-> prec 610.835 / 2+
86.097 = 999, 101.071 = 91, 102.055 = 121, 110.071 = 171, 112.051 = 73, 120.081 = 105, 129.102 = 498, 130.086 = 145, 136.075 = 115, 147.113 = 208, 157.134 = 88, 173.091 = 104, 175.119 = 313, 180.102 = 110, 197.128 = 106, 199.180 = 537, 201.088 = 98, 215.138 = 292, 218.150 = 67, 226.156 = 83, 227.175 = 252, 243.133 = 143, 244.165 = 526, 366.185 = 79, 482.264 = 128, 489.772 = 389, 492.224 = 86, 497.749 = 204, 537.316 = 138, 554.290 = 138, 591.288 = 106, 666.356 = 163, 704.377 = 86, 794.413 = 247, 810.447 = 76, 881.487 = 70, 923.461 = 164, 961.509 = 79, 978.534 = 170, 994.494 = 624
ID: LLAEQESFKR
Est. probability: 99%
Mods: none; Molecular formula: C54H89N15O17; Intensity explained: 52%; Species: Danio rerio; Residues whose order the peaks leave open: S7-K9
Peaks accounted for: 86.097 [immonium L/I], 994.494 [y8], 199.180 [a2], 175.119 [y1], 227.175 [b2], 794.413 [y6], 497.749 [y8^2+], 923.461 [y7], 666.356 [y5], 537.316 [y4], 554.290 [y9^2+], 102.055 [immonium E], 120.081 [immonium F], 173.091 [AE-28 internal], 201.088 [AE internal], 101.071 [immonium Q]

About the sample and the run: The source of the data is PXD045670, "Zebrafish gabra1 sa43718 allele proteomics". Origin (species): Danio rerio. The protease here was trypsin. Acquisition was done on Q Exactive.